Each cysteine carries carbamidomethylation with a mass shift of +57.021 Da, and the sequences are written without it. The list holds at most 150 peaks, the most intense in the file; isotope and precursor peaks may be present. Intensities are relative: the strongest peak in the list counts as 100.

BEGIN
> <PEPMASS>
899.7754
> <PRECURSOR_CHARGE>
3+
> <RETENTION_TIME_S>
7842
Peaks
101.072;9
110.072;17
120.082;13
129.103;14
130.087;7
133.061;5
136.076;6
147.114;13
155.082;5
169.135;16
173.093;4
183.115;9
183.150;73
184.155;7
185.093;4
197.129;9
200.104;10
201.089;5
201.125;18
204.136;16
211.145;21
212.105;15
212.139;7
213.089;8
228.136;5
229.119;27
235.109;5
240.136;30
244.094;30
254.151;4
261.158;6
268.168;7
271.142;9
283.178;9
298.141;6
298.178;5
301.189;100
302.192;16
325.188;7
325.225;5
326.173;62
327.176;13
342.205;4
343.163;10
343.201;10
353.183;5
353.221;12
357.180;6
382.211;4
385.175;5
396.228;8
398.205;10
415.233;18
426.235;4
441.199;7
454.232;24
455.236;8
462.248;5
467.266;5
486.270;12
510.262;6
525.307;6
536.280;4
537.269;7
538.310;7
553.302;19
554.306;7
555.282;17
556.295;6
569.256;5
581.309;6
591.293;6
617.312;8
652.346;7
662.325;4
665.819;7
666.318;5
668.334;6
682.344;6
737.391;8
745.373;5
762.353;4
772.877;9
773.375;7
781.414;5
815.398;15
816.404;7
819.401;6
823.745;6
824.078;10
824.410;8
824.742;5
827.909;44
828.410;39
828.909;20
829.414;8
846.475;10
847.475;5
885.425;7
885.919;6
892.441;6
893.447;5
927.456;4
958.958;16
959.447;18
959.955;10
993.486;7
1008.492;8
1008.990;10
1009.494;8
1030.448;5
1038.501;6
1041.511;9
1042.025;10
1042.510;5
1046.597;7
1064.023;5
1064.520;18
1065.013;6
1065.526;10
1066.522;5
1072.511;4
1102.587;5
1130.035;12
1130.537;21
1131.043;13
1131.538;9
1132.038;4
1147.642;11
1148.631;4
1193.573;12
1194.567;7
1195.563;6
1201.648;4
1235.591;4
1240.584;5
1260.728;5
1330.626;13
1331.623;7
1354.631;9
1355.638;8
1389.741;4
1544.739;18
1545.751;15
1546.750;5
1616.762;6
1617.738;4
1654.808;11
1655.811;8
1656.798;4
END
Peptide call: IDPIDQVFDPNLHEATFQMANPGK - 0.99
Modifications: none
Molecular formula: C120H181N31O38S
Calculated mass: 2696.2905 Da
Share of listed intensity explained: 67%
Bonds covered: 19 of 23
Organism: Candida albicans
Stretches of unproven order: I1-D2, D5-Q6, P10-L12
Peaks accounted for: 101.072 -> imm(Q); 110.072 -> imm(H); 120.082 -> imm(F); 129.103 -> y1-H2O+; 130.087 -> y1-NH3+; 147.114 -> y1+; 155.082 -> internal PG; 173.093 -> internal AT; 183.150 -> internal PI-CO; 184.155 -> internal PI-CO M+1; 185.093 -> internal DP-CO; 201.089 -> internal EA; 201.125 -> a2+; 204.136 -> y2+; 211.145 -> internal PI; 212.105 -> internal PN; 213.089 -> internal DP; 228.136 -> internal QV; 229.119 -> b2+; 244.094 -> internal DQ; 283.178 -> y3-H2O+; 298.178 -> a3+; 301.189 -> y3+; 302.192 -> y3+ M+1; 325.188 -> internal PNL; 326.173 -> b3+; 327.176 -> b3+ M+1; 343.163 -> internal DQV; 357.180 -> internal IDQ; 398.205 -> y4-NH3+; 415.233 -> y4+; 441.199 -> internal DPID; 454.232 -> internal PIDQ; 455.236 -> internal PIDQ M+1; 462.248 -> internal PNLH; 486.270 -> y5+; 536.280 -> b5-H2O+; 553.302 -> internal PIDQV; 554.306 -> internal PIDQV M+1; 591.293 -> internal PNLHE; 617.312 -> y6+; 662.325 -> internal PNLHEA; 665.819 -> y12++; 666.318 -> y12++ M+1; 682.344 -> b6+; 745.373 -> y7+; 781.414 -> b7+; 819.401 -> y15-NH3++; 823.745 -> y22+++; 824.078 -> y22+++ M+1; 824.410 -> y22+++ M+2; 824.742 -> y22+++ M+3; 827.909 -> y15++; 828.410 -> y15++ M+1; 828.909 -> y15++ M+2; 829.414 -> y15++ M+3; 885.425 -> y16++; 885.919 -> y16++ M+1; 892.441 -> y8+; 893.447 -> y8+ M+1; 958.958 -> y17++; 993.486 -> y9+; 1008.492 -> y18++; 1008.990 -> y18++ M+1; 1009.494 -> y18++ M+2; 1064.520 -> y10+; 1065.526 -> y10+ M+1; 1066.522 -> y10+ M+2; 1130.035 -> y20++; 1130.537 -> y20++ M+1; 1131.043 -> y20++ M+2; 1131.538 -> y20++ M+3; 1193.573 -> y11+; 1194.567 -> y11+ M+1; 1195.563 -> y11+ M+2; 1330.626 -> y12+; 1331.623 -> y12+ M+1; 1616.762 -> b14-NH3+; 1654.808 -> y15+; 1655.811 -> y15+ M+1

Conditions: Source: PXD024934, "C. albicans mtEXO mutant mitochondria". The sample analysed here came from Candida albicans. Conditions of this sample: material: isolated mitochondria; extract: FASP trypsin digest. The digestion used trypsin. Run on LTQ Orbitrap Elite, fragmented with HCD.